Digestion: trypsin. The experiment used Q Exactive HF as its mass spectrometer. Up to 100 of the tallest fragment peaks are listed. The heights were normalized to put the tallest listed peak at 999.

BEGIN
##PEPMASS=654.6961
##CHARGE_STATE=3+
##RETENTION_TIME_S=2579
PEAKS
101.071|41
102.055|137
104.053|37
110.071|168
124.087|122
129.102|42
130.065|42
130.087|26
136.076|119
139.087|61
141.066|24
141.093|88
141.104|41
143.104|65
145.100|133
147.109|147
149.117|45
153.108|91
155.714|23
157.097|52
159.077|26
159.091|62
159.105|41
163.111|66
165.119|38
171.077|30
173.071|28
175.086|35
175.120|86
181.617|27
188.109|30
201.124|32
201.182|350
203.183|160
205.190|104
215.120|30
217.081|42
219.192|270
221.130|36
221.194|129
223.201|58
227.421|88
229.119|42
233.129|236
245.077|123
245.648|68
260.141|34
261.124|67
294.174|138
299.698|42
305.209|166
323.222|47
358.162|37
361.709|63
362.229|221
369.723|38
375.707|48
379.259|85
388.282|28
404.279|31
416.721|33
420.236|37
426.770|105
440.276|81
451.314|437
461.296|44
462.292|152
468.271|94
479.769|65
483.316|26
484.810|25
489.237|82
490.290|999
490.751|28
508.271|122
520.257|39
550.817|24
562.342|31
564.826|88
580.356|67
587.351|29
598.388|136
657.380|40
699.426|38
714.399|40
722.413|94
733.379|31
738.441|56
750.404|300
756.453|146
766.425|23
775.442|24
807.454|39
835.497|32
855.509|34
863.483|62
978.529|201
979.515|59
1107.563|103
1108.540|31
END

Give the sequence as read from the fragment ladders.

For precursor m/z 654.6961 and charge 3+: neutral mass 1961.066 Da.

y ladder from the C-terminus, baseline water + proton = 19.018:
y1 451.314: +432.296 = K(+304.21)
y2 598.388: +147.074 = F
y3 699.426: +101.038 = T
y4 756.453: +57.027 = G
y5 855.509: +99.056 = V
From: last y ion; to: whole peptide (MH+); difference: 1106.56 = a gap, left open

b series (read from the N-terminus; start 1.007, a proton):
b1 362.229: +361.222 = G with the terminal +304.21
b2 490.290: +128.061 = Q
b3 587.351: +97.061 = P
b4 750.404: +163.053 = Y
b5 863.483: +113.079 = L/I
b6 978.529: +115.046 = D
b7 1107.563: +129.034 = E

The peptide that matches is [+304.2054]-GQPYIDEVGTFK[+304.2054], with a calculated mass of 1961.072 Da. These steps cannot tell L from I.

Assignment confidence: high
Assignments: 451.314 = y1+, 598.388 = y2+, 299.698 = y2++, 699.426 = y3+, 756.453 = y4+, 855.509 = y5+, 362.229 = b1+, 490.290 = b2+, 587.351 = b3+, 750.404 = b4+, 863.483 = b5+, 978.529 = b6+, 1107.563 = b7+, 738.441 = y4-H2O+, 369.723 = y4-H2O++, 733.379 = b4-NH3+, 462.292 = a2+, 722.413 = a4+, 835.497 = a5+, 358.162 = internal IDE, 101.071 = immonium Q, 102.055 = immonium E, 136.076 = immonium Y, 305.209 = cleaved tag